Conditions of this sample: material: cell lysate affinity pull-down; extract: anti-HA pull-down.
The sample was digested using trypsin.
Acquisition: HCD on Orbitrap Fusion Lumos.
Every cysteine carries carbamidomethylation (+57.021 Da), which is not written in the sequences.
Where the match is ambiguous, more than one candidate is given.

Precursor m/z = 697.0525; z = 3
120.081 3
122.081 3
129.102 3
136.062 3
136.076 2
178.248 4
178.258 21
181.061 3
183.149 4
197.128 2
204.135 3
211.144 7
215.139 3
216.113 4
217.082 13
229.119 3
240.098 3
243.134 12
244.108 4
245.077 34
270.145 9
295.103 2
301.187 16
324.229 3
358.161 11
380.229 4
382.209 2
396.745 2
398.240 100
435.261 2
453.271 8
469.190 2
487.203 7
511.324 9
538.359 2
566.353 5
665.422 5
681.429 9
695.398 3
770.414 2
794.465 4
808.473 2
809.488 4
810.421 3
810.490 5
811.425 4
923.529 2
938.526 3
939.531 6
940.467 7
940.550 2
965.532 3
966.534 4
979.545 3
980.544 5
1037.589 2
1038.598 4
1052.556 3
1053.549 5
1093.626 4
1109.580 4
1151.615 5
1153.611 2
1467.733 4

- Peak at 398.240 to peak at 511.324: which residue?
  The difference is 113.084, which corresponds to leucine or isoleucine (L/I), residue mass 113.084.

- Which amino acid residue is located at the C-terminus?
  K, that is, lysine.

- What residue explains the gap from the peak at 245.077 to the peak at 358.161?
  The residue mass of leucine or isoleucine (L/I) is 113.084, which matches the gap of 113.084.

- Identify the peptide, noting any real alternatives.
  DELEPLLELVEQGIIPPGK
Certainty: confident, 99%

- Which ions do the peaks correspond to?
  398.240 is y4 | 245.077 is b2 | 301.187 is y3 | 217.082 is a2 | 243.134 is int(EL) | 358.161 is b3 | 511.324 is y5 | 681.429 is y7 | 453.271 is int(LEPL) | 487.203 is b4 | 211.144 is int(PL) | 1151.615 is b10 | 566.353 is int(PLLEL) | 665.422 is int(PLLELV) | 380.229 is y4-H2O | 809.488 is y8 | 183.149 is int(PL-CO) | 938.526 is y9 | 215.139 is int(EL-CO) | 1052.556 is b9 | 810.421 is b7 | 129.102 is y1-H2O | 324.229 is int(PLL) | 229.119 is int(VE) | 204.135 is y2 | 1037.589 is y10 | 469.190 is b4-H2O